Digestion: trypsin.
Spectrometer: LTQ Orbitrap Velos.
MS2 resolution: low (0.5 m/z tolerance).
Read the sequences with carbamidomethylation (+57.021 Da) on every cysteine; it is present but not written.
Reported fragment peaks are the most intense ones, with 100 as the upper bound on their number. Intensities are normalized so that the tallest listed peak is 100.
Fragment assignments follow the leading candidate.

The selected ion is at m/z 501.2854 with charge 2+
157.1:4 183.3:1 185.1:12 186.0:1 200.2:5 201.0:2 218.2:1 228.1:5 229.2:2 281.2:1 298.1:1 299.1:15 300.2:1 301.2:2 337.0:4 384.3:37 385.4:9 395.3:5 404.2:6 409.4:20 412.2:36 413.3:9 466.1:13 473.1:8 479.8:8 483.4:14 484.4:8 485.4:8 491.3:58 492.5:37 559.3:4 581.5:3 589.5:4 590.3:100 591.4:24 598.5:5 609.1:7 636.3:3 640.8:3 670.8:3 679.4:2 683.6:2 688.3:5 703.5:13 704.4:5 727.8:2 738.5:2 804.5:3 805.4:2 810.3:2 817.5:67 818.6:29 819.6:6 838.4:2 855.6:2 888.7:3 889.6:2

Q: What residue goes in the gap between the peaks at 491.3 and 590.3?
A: Observed difference: 99.0. Matching residue: valine (V). Residue mass: 99.1.

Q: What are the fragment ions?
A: y2 +AK = 218.2, y4 +DA = 404.2, y5 +S = 491.3, y6 +V = 590.3, y7 +I = 703.5, y8 +N = 817.5, y8++ = 409.4, b2 +LA = 185.1, b3 +N = 299.1, b4 +I = 412.2, y2-H2O = 200.2, b3-H2O = 281.2, b4-NH3 = 395.3, a2 = 157.1, a4 = 384.3, b4 isotope = 413.3, y6 isotope = 591.4, y7 isotope = 704.4, y8 isotope = 818.6

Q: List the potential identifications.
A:
* LANIVSDAAK (0.99)